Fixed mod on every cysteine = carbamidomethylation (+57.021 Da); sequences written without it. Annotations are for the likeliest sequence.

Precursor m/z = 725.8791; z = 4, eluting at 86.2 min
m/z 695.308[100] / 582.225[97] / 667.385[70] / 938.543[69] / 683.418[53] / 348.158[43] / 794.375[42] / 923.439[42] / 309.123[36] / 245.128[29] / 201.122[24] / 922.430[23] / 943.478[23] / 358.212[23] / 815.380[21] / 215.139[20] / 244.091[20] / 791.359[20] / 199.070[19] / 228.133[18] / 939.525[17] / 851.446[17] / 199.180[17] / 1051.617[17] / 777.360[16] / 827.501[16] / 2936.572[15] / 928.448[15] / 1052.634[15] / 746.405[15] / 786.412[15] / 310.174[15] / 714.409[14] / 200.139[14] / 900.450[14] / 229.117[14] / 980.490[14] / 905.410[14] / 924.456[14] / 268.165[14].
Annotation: 310.17 is y2+; 667.39 is y5+; 938.54 is y8+; 1051.62 is y9+; 582.23 is b5+; 695.31 is b6+; 348.16 is b6++; 794.38 is b7+; 922.43 is b8+; 777.36 is b7-NH3+; 905.41 is b8-NH3+; 200.14 is int NL-CO; 215.14 is int IT; 228.13 is int NL; 245.13 is int PF; 268.17 is int GLP; 358.21 is int LPF
Peptide call: HDSQNLVQPGFDGLNNLITGLPFLYK
P(correct): 90%
Other contenders: none found
Molecular formula: C133H202N34O39
Precursor mass error: +0.2 ppm
Intensity explained: 57%
Cleavages seen: 8 of 25
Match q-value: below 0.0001
Organism: Phaeodactylum tricornutum
Observed mass: 2899.487 Da
Order taken from the database: H1-N5, P9-L17, T19-L21, P22-L24, Y25-K26

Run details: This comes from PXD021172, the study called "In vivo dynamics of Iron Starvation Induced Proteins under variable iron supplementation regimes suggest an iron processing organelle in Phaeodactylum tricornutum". The sample was obtained from Phaeodactylum tricornutum. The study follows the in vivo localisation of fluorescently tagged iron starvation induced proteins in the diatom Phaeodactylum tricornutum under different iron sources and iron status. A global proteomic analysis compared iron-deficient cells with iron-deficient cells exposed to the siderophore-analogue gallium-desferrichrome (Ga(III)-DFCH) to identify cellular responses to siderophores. Sample details: material: cells. The protease here was trypsin. These spectra were measured on Q Exactive Plus.